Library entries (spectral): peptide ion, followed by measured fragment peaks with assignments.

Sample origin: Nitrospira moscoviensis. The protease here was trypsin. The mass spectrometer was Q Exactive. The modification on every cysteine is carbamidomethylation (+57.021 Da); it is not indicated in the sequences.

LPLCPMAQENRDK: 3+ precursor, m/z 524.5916
110.0707(54%)
112.0862(12%) [imm R-NH3]
115.0857(10%)
117.5878(11%)
120.0800(18%)
129.1017(100%) [y1-H2O]
130.0642(16%)
130.0850(24%) [y1-NH3]
131.1173(46%)
133.0421(21%) [imm C(cam)]
136.0744(33%)
147.1115(22%) [y1]
159.0779(10%)
159.0905(60%)
166.0595(16%)
171.1481(82%)
173.1277(11%)
175.1180(73%)
183.1117(11%)
183.1480(74%) [a2]
187.0703(17%)
189.0680(20%)
199.1429(50%)
199.1794(81%)
201.1045(23%)
209.0520(10%)
211.1436(53%) [b2]
217.1336(19%)
225.1215(13%)
227.1736(29%)
229.0996(16%)
237.1328(13%)
242.1479(19%)
244.1274(10%) [y2-H2O]
246.1243(13%)
262.1376(17%) [y2]
272.1707(15%)
274.1200(22%)
301.0271(11%)
312.6633(23%)
318.1107(13%)
329.1407(10%)
343.1792(12%)
359.2014(15%)
359.2400(13%)
371.1706(39%)
376.6888(12%)
379.6612(10%)
381.2101(10%)
404.1831(9%)
416.7134(13%)
430.2766(12%)
458.7173(12%)
468.2305(11%)
486.9004(12%) [y12^3]
487.2538(18%)
495.2682(15%)
509.2714(16%)
532.2856(12%) [y4]
543.3629(14%)
544.3190(33%)
544.7573(62%) [y9^2]
545.3339(12%)
548.2791(10%)
548.7776(10%)
574.3210(15%)
575.3217(27%)
581.3157(11%) [b5]
608.7674(12%)
616.2588(19%) [y10-NH3^2]
616.8071(32%)
617.3264(18%)
624.3132(23%)
624.7751(27%) [y10^2]
643.3175(10%) [y5-H2O]
657.4016(24%)
660.3646(19%)
661.3267(20%) [y5]
674.2872(13%)
674.3965(12%)
704.3640(43%)
722.9030(12%)
739.3867(34%)
752.3610(71%)
768.4385(14%)
786.4415(15%)
789.3768(19%) [y6]
803.4403(17%)
851.4156(43%)
860.4205(31%) [y7]
867.4039(26%)
901.4638(15%)
918.4613(18%)
991.4654(14%) [y8]
1030.4703(22%)
1038.5184(14%)
1071.4952(9%) [y9-NH3]
1088.5087(45%) [y9]
1095.5430(22%)
1216.5311(18%)
Match confidence: 99%

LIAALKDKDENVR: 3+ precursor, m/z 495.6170
110.0711(7%)
112.0867(6%) [imm R-NH3]
115.0866(5%) [int. AA-CO]
116.0702(3%)
116.8516(3%)
120.0806(4%)
123.9473(3%)
129.1017(88%)
141.1015(6%)
143.0811(7%) [int. AA]
147.1121(7%)
153.5955(3%)
155.1173(6%)
157.1328(11%) [int. IA-CO]
166.0857(9%)
175.1181(30%) [y1]
183.1119(13%)
185.1285(8%) [int. IA]
193.7885(4%)
199.1795(100%) [a2]
200.1381(40%)
220.5765(3%)
227.1743(23%) [b2]
228.1325(6%)
236.5699(5%)
242.1853(17%) [int. LK]
245.0959(4%)
256.1650(11%) [int. IAA]
291.1074(5%)
298.2107(3%) [b3]
303.2107(4%)
311.1674(4%)
371.1991(4%) [y3-NH3]
388.2286(6%) [y3]
390.1735(4%)
394.2068(4%)
395.2162(4%)
405.5083(3%)
416.2980(6%)
421.1667(5%)
422.1685(6%)
423.7277(5%)
427.8467(5%)
470.3759(4%)
470.6786(7%)
492.1863(5%)
493.2498(5%) [y8-H2O^2]
499.2831(6%)
502.2594(29%) [y8^2]
517.2738(19%) [y4]
527.3245(5%)
543.2219(5%)
545.3344(5%)
549.7944(3%) [y9-H2O^2]
558.7998(16%) [y9^2]
575.2570(7%)
578.7410(4%)
594.3159(20%) [y10^2]
607.2487(12%)
629.7401(5%)
629.8379(71%) [y11^2]
632.2964(20%) [y5]
686.3815(17%) [y12^2]
686.8727(5%)
725.4183(4%)
760.3893(27%) [y6]
858.3835(3%) [y7-NH3]
865.4391(5%)
875.2632(5%)
875.4148(57%) [y7]
1003.5126(17%) [y8]
1004.4991(7%)
1026.9238(3%)
Match confidence: 99%